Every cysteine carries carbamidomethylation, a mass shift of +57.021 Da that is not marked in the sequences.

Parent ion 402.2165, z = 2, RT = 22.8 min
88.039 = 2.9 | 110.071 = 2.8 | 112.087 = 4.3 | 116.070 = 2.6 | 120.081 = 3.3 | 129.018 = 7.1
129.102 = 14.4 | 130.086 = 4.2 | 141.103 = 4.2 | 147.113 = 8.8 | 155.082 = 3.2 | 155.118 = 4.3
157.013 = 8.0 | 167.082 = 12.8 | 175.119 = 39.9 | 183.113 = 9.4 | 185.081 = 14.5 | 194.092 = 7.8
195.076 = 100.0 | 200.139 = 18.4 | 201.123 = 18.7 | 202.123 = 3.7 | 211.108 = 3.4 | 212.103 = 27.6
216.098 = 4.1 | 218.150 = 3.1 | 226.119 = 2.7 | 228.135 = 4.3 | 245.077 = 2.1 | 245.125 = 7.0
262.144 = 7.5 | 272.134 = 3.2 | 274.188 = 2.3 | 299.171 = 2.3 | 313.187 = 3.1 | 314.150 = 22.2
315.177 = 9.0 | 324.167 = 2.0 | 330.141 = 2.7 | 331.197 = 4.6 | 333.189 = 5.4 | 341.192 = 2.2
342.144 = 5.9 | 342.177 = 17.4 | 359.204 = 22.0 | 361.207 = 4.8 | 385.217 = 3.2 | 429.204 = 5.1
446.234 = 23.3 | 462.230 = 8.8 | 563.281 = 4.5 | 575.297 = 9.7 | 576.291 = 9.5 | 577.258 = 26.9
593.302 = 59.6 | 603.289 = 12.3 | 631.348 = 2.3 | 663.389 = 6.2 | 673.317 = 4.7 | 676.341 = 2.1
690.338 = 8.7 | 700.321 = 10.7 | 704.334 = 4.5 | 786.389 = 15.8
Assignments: 200.139: a2 | 129.102: y1-H2O | 576.291: y5 | 147.113: y1 | 690.338: y6 | 262.144: y2 | 361.207: y3 | 673.317: y6-NH3 | 228.135: b2 | 130.086: y1-NH3 | 211.108: b2-NH3 | 88.039: imm(D)
Peptide call: LNSQVDK
Est. probability: 0.90
Also possible: n/a
Modified residues: none
Theoretical neutral mass: 802.4185 Da
Precursor error: -0.0 ppm
Share of listed intensity explained: 13%
Cleavages seen: 5 of 6
Observed mass: 802.418 Da

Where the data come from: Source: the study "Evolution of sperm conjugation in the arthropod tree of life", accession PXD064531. Spermatostyles microdissected from seminal vesicles, sperm removed, solubilised in Laemmli buffer, separated by SDS-PAGE into 4 slices, in-gel trypsin digestion; nanoLC C18 90 min gradient on Orbitrap Fusion Lumos, data-dependent top-20 CID MS/MS. Conditions of this sample: organism: Cuerna striata; material: spermatostyles (pooled from several males); extract: SDS-PAGE gel slice, in-gel tryptic digest; fraction: gel slice 2. Peptides were generated by digestion with trypsin. The experiment used Orbitrap Fusion Lumos as its mass spectrometer.